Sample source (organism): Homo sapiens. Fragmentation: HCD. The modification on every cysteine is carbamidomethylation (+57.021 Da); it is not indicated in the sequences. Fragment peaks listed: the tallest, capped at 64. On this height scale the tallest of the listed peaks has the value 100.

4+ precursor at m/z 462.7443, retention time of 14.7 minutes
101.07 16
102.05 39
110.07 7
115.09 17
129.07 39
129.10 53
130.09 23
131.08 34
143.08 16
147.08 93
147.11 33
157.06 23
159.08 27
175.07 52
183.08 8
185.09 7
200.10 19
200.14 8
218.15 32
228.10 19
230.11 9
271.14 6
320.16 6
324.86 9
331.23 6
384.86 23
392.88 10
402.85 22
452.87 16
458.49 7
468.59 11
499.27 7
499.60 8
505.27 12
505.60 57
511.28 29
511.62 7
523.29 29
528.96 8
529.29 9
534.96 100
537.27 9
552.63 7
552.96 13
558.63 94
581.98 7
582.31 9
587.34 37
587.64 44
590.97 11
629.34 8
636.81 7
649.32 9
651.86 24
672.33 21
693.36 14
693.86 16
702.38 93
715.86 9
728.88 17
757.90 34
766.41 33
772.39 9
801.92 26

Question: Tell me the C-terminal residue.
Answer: Lysine [K].

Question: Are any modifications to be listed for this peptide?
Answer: No modifications to list.

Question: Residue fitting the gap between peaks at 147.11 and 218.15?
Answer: The gap is 71.04, which matches alanine (A), residue mass 71.04.

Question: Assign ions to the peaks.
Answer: y1 +K 147.11, y2 +A 218.15, y3 +L 331.23, y10^2+ 523.29, y11^2+ +K 587.34, y12^2+ +E 651.86, y13^2+ +T 702.38, y13^3+ 468.59, y14^2+ +Q 766.41, y14^3+ 511.28, y15^2+ +A 801.92, y15^3+ 534.96, y16^3+ +A 558.63, y17^3+ +S 587.64, b2 +SS 175.07, b11^2+ 537.27, y1-H2O 129.10, y1-NH3 130.09, y2-H2O 200.14, y13-NH3^2+ 693.86, y14-NH3^2+ 757.90, b2-H2O 157.06, b3-H2O 228.10, a2 147.08, internal-AA-CO 115.09, internal-SA-CO 131.08, internal-AA 143.08, internal-SA 159.08, internal-AQ 200.10, internal-QT 230.11, internal-AAQ 271.14, Imm-Q 101.07, Imm-E 102.05

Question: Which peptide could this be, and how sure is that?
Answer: SSAAQTEKGGRTQSQLAK (confidence 99%)

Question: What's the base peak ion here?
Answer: The peak at m/z 534.96 is the ion y15^3+, which here means the last 15 residues (AQTEKGGRTQSQLAK), charge 3+.

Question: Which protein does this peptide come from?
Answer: Glutaryl-CoA dehydrogenase, mitochondrial (GCDH, Q92947), residues 25 to 42.